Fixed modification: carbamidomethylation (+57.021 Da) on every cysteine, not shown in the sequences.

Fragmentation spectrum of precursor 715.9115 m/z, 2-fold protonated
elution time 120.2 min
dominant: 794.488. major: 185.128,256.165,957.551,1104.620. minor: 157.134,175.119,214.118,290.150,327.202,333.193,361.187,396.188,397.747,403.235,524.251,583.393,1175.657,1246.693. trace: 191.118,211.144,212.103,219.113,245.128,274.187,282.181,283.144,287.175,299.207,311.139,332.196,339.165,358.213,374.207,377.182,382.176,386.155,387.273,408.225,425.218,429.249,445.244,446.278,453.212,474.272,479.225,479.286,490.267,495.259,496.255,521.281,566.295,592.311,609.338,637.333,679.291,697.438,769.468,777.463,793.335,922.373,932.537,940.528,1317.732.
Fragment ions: 157.13 = a2 | 175.12 = y1 | 185.13 = b2 | 191.12 = int(AF-CO) | 212.10 = int(PN) | 214.12 = int(AAA) | 219.11 = int(AF) | 256.17 = b3 | 274.19 = y2 | 283.14 = int(FY-CO) | 290.15 = int(AAF) | 299.21 = a4 | 311.14 = int(FY) | 327.20 = b4 | 361.19 = int(AAAF) | 382.18 = int(AFY) | 387.27 = y3 | 397.75 = y7++ | 408.23 = int(PNPV) | 446.28 = a5 | 453.21 = int(AAFY) | 474.27 = b5 | 479.23 = int(AFYP) | 583.39 = y5 | 609.34 = a6 | 637.33 = b6 | 697.44 = y6 | 777.46 = y7-NH3 | 794.49 = y7 | 940.53 = y8-NH3 | 957.55 = y8 | 1104.62 = y9 | 1175.66 = y10 | 1246.69 = y11 | 1317.73 = y12
Top hit: IAAAFYPNPVIVR (99%)
Modified residues: none; Elemental formula: C69H107N17O16; Monoisotopic mass: 1429.8082 Da; Explained intensity: 83%; Bonds covered: 11 of 12; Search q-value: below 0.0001; Source protein: Phosphoenolpyruvate synthase (ppsA, O67899); Protein positions: 624-636; Protein's organism: Aquifex aeolicus; Residues whose order the peaks leave open: P9-V10

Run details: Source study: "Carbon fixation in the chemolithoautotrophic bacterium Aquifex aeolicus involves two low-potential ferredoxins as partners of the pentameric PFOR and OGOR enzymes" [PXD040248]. The biological source of the sample is Aquifex aeolicus. Experimental condition: strain: VF5; material: cells; medium: SME mineral medium with thiosulfate under H2/CO2; time: late exponential phase; extract: total protein extract (5% SDS), S-Trap digestion. enzyme=trypsin. Instrument = Q Exactive; fragmentation = HCD.